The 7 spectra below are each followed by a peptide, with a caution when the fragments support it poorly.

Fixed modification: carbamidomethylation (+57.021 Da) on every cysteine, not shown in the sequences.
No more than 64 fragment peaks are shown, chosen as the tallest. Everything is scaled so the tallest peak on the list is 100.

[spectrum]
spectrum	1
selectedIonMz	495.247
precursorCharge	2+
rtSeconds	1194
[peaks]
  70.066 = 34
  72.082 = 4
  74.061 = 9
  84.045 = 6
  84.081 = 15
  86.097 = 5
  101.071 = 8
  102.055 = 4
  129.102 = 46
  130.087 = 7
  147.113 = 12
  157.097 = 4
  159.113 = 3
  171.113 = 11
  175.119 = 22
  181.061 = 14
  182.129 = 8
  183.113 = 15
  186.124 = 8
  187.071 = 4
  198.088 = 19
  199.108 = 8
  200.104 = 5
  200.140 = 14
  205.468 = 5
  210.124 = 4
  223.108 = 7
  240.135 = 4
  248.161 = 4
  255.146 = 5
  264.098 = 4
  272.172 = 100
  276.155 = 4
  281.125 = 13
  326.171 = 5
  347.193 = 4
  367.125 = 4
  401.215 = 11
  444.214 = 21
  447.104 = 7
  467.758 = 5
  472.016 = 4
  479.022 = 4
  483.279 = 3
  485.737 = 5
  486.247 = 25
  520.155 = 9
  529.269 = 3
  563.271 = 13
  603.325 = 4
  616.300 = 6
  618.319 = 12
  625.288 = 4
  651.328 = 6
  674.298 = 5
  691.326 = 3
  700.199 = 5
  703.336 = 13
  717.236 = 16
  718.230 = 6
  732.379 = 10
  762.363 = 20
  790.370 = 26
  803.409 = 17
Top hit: QVAQSEAEK - very high, 99%
Peak assignments:
imm(V)	72.082
imm(E-H2O)	84.045
imm(K-NH3)	84.081
a(1)	101.071
imm(E)	102.055
y(1)-H2O	129.102
y(1)-NH3	130.087
y(1)	147.113
a(2)	200.140
b(2)-H2O	210.124
y(2)	276.155
y(3)	347.193
precursor-H2O^2+	486.247
y(5)	563.271
y(6)-NH3	674.298
y(6)	691.326
y(7)	762.363

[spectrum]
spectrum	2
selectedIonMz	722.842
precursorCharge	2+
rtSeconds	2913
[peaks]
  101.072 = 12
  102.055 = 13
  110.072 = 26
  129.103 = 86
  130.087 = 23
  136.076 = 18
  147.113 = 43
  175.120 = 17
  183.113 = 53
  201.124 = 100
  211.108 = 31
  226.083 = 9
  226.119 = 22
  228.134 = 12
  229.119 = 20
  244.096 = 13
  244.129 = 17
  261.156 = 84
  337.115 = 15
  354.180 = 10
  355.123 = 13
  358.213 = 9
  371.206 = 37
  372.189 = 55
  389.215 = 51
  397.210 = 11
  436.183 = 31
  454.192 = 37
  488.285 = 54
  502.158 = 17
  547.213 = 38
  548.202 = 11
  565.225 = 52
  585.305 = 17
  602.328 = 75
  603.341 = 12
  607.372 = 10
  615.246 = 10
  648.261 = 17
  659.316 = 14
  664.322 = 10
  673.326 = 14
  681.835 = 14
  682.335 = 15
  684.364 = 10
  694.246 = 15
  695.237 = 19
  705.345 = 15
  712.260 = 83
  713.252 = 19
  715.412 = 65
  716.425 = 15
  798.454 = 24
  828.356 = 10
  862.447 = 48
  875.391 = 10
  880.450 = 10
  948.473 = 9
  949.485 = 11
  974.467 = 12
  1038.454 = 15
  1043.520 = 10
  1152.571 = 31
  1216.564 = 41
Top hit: GADSAYYQVGQTGK - moderate, 80%; SSSSSSSSSRSRSR - very low, 5%
More than one peptide fits the precursor and some of the fragments.
Peak assignments (first sequence):
a(2)	101.072
y(1)-H2O	129.103
y(1)-NH3	130.087
imm(Y)	136.076
y(1)	147.113
b(3)-H2O	226.083
b(3)	244.096
b(6)-H2O	547.213
b(6)	565.225
y(8)-H2O	862.447
y(8)	880.450
y(9)	1043.520

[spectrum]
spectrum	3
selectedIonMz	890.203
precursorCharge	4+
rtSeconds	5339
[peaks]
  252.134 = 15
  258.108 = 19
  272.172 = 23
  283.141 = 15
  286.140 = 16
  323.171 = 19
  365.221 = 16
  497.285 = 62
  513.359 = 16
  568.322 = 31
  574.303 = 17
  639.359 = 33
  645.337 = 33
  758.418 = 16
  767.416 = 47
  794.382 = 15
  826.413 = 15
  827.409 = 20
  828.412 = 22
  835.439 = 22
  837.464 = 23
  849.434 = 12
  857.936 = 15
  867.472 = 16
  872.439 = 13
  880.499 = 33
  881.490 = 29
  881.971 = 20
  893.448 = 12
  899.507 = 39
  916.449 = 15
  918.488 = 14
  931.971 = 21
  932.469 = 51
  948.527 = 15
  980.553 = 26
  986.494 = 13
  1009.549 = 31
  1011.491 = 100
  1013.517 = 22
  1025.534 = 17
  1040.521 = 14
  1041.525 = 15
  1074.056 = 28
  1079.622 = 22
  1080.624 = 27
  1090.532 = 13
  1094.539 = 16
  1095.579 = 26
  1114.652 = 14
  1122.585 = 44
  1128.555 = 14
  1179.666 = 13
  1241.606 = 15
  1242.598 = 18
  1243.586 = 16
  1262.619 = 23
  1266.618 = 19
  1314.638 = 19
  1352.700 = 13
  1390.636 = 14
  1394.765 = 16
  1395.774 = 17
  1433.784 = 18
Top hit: GEAAPGPAPPAPEATPPPASAAGKDWAFINTNIFAR - high, 90%
Peak assignments:
int(PGP)	252.134
b(3)	258.108
int(APGP)	323.171
b(10)-H2O	827.409
y(7)	835.439
b(11)	916.449
y(17)-H2O^2+	932.469
y(8)	948.527
b(12)	1013.517
y(19)^2+	1025.534
y(20)^2+	1074.056
b(25)-H2O^2+	1094.539
y(9)	1095.579
y(21)^2+	1122.585
b(15)	1314.638
y(11)	1352.700

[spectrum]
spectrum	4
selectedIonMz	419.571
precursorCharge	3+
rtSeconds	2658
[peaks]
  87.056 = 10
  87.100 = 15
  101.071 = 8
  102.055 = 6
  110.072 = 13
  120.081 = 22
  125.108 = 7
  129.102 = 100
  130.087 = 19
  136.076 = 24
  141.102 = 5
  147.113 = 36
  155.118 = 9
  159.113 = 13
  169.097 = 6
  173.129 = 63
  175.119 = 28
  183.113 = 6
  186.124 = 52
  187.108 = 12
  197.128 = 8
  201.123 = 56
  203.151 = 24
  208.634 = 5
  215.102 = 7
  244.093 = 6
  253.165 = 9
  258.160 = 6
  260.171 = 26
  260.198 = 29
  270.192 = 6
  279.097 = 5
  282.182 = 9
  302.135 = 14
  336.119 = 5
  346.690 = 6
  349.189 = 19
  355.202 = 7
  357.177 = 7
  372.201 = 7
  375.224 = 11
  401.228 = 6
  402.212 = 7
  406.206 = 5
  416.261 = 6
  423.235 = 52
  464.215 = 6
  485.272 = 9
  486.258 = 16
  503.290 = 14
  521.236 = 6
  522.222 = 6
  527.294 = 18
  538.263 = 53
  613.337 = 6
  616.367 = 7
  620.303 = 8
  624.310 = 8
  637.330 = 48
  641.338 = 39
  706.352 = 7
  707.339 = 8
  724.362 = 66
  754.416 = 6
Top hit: IREQNLQDIK - very high, 99%
Peak assignments:
imm(N)	87.056
imm(Q)	101.071
imm(E)	102.055
y(1)-H2O	129.102
y(1)-NH3	130.087
y(1)	147.113
b(2)-NH3	253.165
y(2)	260.198
b(2)	270.192
int(LQD)	357.177
y(3)	375.224
y(4)-H2O	485.272
y(4)-NH3	486.258
b(4)	527.294
y(5)	616.367
b(5)-NH3	624.310
b(5)	641.338
b(6)	754.416

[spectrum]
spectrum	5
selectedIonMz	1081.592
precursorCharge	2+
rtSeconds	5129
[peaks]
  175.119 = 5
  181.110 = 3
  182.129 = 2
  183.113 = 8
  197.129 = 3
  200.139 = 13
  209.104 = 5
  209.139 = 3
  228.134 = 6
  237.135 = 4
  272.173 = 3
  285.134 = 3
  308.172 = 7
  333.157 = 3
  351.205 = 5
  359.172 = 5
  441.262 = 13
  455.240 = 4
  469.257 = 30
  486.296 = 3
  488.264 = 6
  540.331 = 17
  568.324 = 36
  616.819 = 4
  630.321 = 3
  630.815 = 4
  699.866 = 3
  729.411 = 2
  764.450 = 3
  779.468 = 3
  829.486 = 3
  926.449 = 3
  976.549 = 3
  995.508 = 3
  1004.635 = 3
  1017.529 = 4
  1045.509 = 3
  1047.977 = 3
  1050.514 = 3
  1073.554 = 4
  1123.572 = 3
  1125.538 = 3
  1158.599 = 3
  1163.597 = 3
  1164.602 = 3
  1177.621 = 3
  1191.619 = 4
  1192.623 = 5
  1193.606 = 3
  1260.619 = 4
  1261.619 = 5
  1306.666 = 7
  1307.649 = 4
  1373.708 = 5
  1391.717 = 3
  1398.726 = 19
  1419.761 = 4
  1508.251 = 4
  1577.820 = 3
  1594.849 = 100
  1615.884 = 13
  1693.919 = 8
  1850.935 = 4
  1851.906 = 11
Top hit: FIAHVPVPSQQEIEEALVR - high, 90%
Peak assignments:
y(1)	175.119
int(AH-CO)	181.110
int(VP)	197.129
int(AH)	209.104
int(HV-CO)	209.139
int(HV)	237.135
int(AHV)	308.172
a(4)	441.262
b(4)	469.257
a(5)	540.331
b(5)	568.324
y(12)^2+	699.866
b(7)	764.450
y(7)	829.486
y(12)	1398.726
y(14)-NH3	1577.820
y(14)	1594.849
y(15)	1693.919

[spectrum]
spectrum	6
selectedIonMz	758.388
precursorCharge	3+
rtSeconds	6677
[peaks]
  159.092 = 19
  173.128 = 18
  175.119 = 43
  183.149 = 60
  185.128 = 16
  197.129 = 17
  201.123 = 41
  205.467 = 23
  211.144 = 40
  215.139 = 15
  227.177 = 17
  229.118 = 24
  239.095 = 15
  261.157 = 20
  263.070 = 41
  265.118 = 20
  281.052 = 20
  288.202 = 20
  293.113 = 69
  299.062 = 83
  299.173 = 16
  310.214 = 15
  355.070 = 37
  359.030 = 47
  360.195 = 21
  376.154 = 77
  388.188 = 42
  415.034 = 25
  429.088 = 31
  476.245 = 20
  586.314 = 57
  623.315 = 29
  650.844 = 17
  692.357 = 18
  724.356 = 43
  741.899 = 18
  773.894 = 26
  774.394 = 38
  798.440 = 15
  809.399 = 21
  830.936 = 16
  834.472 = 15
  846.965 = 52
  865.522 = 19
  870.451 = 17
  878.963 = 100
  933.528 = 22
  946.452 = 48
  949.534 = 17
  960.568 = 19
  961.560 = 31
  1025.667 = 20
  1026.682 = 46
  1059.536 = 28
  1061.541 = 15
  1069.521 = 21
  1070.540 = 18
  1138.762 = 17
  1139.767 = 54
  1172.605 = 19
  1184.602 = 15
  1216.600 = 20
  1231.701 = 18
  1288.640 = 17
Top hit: (pyro)-QLYEPLVM(ox)QLIHWFTNNK - very high, 99%
Peak assignments:
imm(W)	159.092
a(2)	197.129
y(2)	261.157
int(PLV)	310.214
a(3)	360.195
b(3)	388.188
y(4)	476.245
y(5)	623.315
y(10)^2+	650.844
y(11)-CH4SO^2+	692.357
y(11)^2+	724.356
y(12)-CH4SO^2+	741.899
y(12)^2+	773.894
y(12)^2+ 13C	774.394
y(6)	809.399
y(14)-CH4SO^2+	846.965
y(14)-NH3^2+	870.451
y(14)^2+	878.963
y(7)	946.452
y(8)	1059.536
y(9)	1172.605

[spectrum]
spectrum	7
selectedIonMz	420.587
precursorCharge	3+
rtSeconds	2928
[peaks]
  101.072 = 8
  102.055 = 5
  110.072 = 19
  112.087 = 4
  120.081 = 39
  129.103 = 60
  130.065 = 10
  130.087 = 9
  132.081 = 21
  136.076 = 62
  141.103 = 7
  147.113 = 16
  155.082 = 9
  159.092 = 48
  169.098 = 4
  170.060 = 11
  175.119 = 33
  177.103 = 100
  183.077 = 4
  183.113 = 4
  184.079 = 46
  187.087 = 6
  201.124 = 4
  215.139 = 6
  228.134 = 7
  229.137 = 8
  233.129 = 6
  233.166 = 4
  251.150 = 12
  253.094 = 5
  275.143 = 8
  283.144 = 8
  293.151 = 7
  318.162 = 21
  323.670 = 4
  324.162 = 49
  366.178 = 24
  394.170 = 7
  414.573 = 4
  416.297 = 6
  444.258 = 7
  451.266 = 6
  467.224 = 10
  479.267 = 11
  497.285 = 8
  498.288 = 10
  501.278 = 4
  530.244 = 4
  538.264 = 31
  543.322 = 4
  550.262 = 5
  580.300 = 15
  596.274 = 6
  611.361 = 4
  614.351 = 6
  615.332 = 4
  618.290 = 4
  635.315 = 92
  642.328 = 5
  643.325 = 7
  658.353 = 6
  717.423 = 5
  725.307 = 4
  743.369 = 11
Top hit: RLSSVDSVLKR - high, 90%
Peak assignments:
imm(R-NH3)	112.087
y(1)	175.119
y(3)	416.297
b(4)	444.258
b(9)^2+	479.267
b(5)	543.322
b(6)	658.353
y(6)	717.423

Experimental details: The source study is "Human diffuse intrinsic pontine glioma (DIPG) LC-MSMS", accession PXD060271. Species sampled: Homo sapiens. Recorded for this sample: material: cells; extract: anti-Flag immunoprecipitation. Proteolysis was carried out with trypsin. Measured on Q Exactive HF (HCD).